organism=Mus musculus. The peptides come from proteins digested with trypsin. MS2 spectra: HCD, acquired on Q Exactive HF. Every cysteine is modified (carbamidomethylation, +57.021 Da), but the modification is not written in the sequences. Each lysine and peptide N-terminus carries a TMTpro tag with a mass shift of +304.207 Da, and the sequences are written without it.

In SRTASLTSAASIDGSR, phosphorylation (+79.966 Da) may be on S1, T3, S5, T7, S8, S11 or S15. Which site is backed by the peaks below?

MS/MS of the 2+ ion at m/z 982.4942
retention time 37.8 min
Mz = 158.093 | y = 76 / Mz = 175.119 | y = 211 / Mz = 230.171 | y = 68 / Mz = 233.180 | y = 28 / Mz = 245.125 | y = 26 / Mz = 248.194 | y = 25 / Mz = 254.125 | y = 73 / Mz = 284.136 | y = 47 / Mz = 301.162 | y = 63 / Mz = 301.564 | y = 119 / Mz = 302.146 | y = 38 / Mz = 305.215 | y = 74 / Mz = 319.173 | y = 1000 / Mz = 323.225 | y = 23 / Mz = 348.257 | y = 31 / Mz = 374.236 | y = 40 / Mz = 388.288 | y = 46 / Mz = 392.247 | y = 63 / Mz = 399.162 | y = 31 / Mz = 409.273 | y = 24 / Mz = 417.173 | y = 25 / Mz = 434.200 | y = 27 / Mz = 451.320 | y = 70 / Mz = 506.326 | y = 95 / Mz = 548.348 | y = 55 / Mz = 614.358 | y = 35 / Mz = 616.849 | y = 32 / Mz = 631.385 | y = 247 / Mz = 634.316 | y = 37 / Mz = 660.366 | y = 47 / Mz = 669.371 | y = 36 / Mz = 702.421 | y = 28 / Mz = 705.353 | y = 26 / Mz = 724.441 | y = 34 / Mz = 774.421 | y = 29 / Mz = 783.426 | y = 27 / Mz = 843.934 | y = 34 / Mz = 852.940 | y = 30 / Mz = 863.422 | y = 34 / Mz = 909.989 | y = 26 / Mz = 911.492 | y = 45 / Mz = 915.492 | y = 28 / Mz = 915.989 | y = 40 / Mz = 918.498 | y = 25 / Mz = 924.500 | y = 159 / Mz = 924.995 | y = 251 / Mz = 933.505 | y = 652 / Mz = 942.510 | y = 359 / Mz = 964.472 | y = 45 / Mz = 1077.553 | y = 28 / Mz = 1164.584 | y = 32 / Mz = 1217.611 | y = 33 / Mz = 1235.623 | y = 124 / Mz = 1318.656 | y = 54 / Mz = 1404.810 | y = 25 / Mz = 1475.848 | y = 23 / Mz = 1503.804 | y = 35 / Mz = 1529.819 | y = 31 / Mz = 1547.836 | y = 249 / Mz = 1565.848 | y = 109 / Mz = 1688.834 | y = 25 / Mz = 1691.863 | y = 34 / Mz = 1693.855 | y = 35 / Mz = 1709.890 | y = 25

T3 is the modified position, so the peptide reads SRT[Phospho]ASLTSAASIDGSR. b1 at 392.247 and b2 at 548.348: consistent with T3, not with S1. A modification at T3 accounts for y12 at 1164.584 and y13 at 1235.623, whereas one at S5 does not. With the modification on T3 there is a fit to y10 at 964.472, y12 at 1164.584 and y13 at 1235.623; with it on T7 there is not.

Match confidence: secure
Peak annotations: 158.093 = y1-NH3, 175.119 = y1, 245.125 = y2-NH3, 301.162 = y3-H2O, 302.146 = y3-NH3, 305.215 = cleaved tag, 319.173 = y3, 392.247 = b1, 417.173 = y4-NH3, 434.200 = y4, 548.348 = b2, 616.849 = b10-H3PO4^2, 631.385 = b3-H3PO4, 634.316 = y6, 660.366 = b11-H3PO4^2, 702.421 = b4-H3PO4, 705.353 = y7, 774.421 = b13-H3PO4^2, 863.422 = y9, 933.505 = precursor-H3PO4^2, 964.472 = y10, 1077.553 = y11, 1164.584 = y12, 1217.611 = y13-H2O, 1235.623 = y13, 1318.656 = y14-H3PO4, 1547.836 = b13-H3PO4